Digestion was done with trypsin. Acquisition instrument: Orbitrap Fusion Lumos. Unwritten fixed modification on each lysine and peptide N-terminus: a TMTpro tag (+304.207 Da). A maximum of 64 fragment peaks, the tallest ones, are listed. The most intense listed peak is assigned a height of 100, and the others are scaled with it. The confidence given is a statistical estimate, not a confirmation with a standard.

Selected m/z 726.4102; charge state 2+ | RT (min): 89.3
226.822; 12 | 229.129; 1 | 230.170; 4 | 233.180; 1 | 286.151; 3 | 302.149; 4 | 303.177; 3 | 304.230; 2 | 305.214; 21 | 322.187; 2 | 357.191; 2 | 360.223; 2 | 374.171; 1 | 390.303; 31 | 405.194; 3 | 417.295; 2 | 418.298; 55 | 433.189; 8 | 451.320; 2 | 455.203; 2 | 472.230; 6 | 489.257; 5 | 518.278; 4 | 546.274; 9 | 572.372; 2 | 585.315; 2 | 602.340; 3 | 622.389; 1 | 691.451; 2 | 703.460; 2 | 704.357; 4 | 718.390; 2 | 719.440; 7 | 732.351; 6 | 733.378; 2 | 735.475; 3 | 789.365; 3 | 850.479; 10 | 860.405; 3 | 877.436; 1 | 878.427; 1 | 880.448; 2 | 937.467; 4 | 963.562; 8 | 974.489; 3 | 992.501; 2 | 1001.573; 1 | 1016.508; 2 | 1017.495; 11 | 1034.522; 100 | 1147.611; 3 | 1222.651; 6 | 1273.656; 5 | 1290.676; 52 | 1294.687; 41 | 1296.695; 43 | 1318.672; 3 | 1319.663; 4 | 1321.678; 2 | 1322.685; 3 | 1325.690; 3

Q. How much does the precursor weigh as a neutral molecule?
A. The calculation (m/z − 1.00728) × 2 returns 1450.806 Da.

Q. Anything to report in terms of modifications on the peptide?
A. None to report.

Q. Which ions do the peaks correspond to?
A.
ion	m/z
y3 +GAR	303.177
y4 +W	489.257
y5 +L	602.340
y6 +M	733.378
y7 +F	880.448
y8 +G	937.467
y9 +P	1034.522
b1 +I	418.298
b3 +PG	572.372
b4 +F	719.440
b5 +M	850.479
b6 +L	963.562
y2-NH3	229.129
y3-NH3	286.151
y4-NH3	472.230
y5-NH3	585.315
y9-NH3	1017.495
a1	390.303
int PGF	302.149
int LWG	357.191
int PGFM	433.189
int PGFML	546.274
int PGFMLW	732.351
tag ion	305.214

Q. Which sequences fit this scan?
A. IPGFMLWGAR (confident, 99%)
Probable second peptide in the scan: FGLIPEFIGR, charge 2, m/z 726.93; its peaks: b3 622.389, y6 718.390, b4 735.475, y9 1001.573